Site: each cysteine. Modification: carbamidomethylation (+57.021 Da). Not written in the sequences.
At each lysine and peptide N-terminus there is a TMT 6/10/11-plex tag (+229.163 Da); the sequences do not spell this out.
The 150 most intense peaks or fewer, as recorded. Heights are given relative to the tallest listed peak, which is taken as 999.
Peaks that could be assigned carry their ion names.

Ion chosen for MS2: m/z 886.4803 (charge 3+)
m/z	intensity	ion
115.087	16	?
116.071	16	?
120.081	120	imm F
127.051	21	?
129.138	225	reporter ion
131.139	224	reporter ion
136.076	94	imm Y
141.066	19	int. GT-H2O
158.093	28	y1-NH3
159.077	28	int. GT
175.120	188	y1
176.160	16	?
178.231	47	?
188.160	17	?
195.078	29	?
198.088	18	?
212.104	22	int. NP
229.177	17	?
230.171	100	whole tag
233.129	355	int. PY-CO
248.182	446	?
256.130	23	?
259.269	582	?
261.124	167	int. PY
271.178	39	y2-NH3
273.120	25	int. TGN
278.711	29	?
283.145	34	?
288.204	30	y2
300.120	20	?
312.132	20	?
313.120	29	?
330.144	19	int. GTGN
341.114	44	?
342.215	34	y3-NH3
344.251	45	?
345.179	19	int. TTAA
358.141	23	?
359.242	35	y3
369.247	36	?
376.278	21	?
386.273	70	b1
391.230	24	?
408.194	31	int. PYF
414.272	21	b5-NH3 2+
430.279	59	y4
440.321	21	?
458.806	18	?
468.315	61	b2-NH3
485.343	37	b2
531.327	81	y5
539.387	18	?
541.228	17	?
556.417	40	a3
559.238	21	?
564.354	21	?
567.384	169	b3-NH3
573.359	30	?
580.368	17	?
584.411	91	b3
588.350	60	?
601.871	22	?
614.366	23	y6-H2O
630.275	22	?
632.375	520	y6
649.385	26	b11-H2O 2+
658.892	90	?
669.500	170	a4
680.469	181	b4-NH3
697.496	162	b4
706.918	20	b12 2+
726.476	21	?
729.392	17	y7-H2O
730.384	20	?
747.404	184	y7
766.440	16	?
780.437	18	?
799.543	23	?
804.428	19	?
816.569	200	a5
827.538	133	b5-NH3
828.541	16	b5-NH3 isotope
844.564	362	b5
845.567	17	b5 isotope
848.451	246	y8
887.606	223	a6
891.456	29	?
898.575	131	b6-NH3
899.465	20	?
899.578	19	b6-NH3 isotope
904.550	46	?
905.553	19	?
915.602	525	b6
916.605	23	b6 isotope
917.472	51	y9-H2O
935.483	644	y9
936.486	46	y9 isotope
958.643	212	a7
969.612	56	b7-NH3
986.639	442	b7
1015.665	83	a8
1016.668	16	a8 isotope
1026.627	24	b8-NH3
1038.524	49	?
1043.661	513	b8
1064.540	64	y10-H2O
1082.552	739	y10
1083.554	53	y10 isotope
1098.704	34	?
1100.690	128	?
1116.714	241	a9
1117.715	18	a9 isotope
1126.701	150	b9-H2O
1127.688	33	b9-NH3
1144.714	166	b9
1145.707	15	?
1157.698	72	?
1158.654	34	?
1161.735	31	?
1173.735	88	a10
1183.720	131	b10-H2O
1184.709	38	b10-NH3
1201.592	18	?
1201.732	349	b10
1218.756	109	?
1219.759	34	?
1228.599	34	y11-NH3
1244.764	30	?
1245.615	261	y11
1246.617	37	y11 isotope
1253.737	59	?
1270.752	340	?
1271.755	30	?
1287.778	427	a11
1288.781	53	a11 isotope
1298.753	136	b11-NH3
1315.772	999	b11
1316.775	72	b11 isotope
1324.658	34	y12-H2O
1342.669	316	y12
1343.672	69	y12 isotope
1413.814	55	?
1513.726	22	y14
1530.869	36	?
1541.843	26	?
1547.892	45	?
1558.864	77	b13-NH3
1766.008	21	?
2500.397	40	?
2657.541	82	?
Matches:
#1 RVVIFAAGTGNPYFSTDTTAALR, 0.99
Calculated monoisotopic mass: 2656.4176 Da
Precursor mass error: +0.6 ppm
Share of listed intensity explained: 78%
Source protein: Uridylate kinase (pyrH, O31749)

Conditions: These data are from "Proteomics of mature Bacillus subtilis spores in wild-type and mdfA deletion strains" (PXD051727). Organism of origin: Bacillus subtilis PY79. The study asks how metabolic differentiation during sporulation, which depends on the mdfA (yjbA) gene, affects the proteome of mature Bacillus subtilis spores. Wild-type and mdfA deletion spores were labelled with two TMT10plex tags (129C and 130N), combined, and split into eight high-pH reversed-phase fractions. The proteins underwent trypsin digestion. Instrument = Orbitrap Fusion.